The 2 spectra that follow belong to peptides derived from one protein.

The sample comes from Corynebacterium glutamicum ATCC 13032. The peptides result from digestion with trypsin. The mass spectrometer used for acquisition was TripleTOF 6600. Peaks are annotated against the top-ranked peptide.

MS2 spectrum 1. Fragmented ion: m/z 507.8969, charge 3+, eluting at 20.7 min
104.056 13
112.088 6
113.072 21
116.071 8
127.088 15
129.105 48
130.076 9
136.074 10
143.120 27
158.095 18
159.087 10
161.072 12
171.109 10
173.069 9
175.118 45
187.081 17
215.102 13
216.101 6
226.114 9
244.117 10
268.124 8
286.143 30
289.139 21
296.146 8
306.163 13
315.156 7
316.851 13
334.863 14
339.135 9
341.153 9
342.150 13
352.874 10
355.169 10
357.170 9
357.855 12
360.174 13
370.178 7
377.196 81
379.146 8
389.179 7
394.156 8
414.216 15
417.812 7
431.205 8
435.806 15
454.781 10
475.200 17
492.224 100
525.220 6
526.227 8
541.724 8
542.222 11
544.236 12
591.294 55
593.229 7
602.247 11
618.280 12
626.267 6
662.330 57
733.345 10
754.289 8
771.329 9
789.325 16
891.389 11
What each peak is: 175.118 [y1 +R]; 306.163 [y2 +M]; 377.196 [y3 +A]; 492.224 [y4 +D]; 591.294 [y5 +V]; 296.146 [y5++]; 662.330 [y6 +A]; 159.087 [b3++ +GMK]; 431.205 [b4 +N]; 789.325 [b8]; 158.095 [y1-NH3]; 360.174 [y3-NH3]; 475.200 [y4-NH3]; 161.072 [a2]; 215.102 [internal VD]; 286.143 [internal AVD]; 104.056 [immonium M]; 112.088 [immonium R-NH3]
Proposed sequence: GMKNEGDGAAVDAMR
Chance of being right: 0.99

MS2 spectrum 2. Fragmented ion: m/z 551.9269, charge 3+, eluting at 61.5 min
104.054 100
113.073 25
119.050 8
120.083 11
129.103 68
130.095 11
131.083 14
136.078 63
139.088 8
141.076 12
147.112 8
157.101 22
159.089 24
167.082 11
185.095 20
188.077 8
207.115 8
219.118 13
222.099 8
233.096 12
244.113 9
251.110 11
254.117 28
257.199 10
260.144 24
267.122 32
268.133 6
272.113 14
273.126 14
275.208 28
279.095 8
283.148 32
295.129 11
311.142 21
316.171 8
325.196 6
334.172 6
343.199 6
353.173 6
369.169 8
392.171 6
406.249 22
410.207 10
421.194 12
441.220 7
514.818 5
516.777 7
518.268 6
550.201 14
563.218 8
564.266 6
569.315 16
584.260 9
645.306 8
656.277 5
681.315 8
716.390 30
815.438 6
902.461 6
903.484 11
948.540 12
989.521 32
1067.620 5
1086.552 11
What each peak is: 147.112 [y1 +K]; 275.208 [y2 +K]; 406.249 [y3 +M]; 569.315 [y4 +Y]; 716.390 [y5 +F]; 815.438 [y6 +V]; 989.521 [y8 +SS]; 1086.552 [y9 +P]; 129.103 [y1-H2O]; 257.199 [y2-H2O]; 550.201 [b5-H2O]; 131.083 [a2]; 410.207 [internal VFY]; 104.054 [immonium M]; 120.083 [immonium F]; 136.078 [immonium Y]
Proposed sequence: GTMYDPSSVFYMKK
Chance of being right: 0.99

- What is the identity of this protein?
  Fructose-1,6-bisphosphatase class 2 (glpX, Q6M6E7).

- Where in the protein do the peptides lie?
  GMKNEGDGAAVDAMR (35-49), GTMYDPSSVFYMKK (118-131).

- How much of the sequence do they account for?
  29 out of 335 residues (9%).